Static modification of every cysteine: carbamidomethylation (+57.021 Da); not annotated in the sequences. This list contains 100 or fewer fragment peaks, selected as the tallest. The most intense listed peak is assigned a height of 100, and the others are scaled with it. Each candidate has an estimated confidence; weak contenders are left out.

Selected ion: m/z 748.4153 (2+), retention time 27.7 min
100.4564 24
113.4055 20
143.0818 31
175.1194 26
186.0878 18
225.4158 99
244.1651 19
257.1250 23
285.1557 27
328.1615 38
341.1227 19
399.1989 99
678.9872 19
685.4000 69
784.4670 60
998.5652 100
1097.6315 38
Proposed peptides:
- QQAAVWAQGKRPR, 0.90
Modified residues: none; Chemical formula: C65H106N24O17; Precursor mass error: -0.5 ppm; Explained intensity: 51%; Cleavages seen: 5 of 12; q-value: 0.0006; Protein match: Uncharacterized protein (Q8C8U6); Precursor neutral mass: 1494.816 Da
Peak assignments: y_1 (175.1194), y_8 (998.5652), y_9 (1097.6315), b_2 (257.1250), b_3 (328.1615), b_4 (399.1989), internal-AA (143.0818), internal-QG (186.0878)

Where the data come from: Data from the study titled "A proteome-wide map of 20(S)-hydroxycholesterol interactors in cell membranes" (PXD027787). This one is from Mus musculus. Biotinylated probe pulldowns from NIH3T3 cell lysates; on-bead reduction, alkylation and trypsin digestion; C18 stage-tip desalting; TMT6/TMT10 labelling or label-free; Orbitrap Eclipse with real-time search and Q Exactive HF. Conditions of this sample: strain: NIH3T3; material: cell lysate; extract: biotinylated 20(S)-hydroxycholesterol probe pulldown. The peptides result from digestion with trypsin. Fragmentation method: HCD.